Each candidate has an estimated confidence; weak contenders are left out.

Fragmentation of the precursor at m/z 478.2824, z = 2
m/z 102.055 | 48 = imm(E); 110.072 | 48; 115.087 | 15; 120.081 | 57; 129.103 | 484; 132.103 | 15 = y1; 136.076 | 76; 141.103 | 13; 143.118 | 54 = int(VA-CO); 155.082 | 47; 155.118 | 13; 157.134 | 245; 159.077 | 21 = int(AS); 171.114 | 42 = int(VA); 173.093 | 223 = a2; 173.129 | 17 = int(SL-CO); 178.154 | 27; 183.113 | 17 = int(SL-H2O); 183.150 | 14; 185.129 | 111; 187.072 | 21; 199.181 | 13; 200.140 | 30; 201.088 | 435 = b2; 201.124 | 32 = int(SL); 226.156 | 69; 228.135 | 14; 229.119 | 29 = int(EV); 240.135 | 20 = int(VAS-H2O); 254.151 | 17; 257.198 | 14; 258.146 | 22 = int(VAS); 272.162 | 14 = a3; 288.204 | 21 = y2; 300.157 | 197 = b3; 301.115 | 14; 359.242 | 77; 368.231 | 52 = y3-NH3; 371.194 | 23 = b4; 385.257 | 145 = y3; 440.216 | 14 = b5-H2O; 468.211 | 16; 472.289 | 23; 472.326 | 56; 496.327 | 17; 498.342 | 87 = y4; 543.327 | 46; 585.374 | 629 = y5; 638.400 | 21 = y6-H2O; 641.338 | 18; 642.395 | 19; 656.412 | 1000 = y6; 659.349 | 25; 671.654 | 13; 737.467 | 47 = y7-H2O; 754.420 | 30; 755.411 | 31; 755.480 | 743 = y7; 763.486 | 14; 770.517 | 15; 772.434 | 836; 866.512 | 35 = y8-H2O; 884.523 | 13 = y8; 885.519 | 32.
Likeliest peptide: AEVASLPRL (99%)
Error: +0.4 ppm | Cleavages seen: 8 of 8 | Protein: Protein zyg-11 homolog B (ZYG11B, Q9C0D3) | Precursor neutral mass: 954.550 Da | Order taken from the database: none

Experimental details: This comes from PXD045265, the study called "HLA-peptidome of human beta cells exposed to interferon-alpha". The sample comes from Homo sapiens. A protease was not used on the sample before the peptides were measured. Instrument used: Q Exactive HF.